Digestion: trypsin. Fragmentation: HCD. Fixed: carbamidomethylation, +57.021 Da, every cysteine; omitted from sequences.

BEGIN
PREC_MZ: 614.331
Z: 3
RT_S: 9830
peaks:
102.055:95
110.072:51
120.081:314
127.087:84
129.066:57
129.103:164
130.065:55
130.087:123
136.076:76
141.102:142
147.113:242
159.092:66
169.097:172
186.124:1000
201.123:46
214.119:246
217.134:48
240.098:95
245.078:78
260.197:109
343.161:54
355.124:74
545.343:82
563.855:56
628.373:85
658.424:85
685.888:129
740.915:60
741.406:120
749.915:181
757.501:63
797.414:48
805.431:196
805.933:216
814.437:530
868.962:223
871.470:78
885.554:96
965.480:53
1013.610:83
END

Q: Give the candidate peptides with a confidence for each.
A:
#1 NVEQDELQQVIREIK 0.99

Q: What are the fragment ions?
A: imm(E) at 102.055, y1-18 at 129.103, y1-17 at 130.087, y1 at 147.113, a2 at 186.124, b2 at 214.119, int(DE) at 245.078, y2 at 260.197, b3 at 343.161, y4 at 545.343, y9(2+) at 563.855, y10(2+) at 628.373, y5 at 658.424, y11(2+) at 685.888, y12-18(2+) at 740.915, y12-17(2+) at 741.406, y12(2+) at 749.915, y6 at 757.501, y13-18(2+) at 805.431, y13-18(2+) isotope at 805.933, y13(2+) at 814.437, y7 at 885.554, y8 at 1013.610

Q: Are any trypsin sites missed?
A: The chain stayed uncut after R12, which makes 1.

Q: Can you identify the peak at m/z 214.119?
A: The ion b2 accounts for m/z 214.119: the first 2 residues (NV), charge 1+.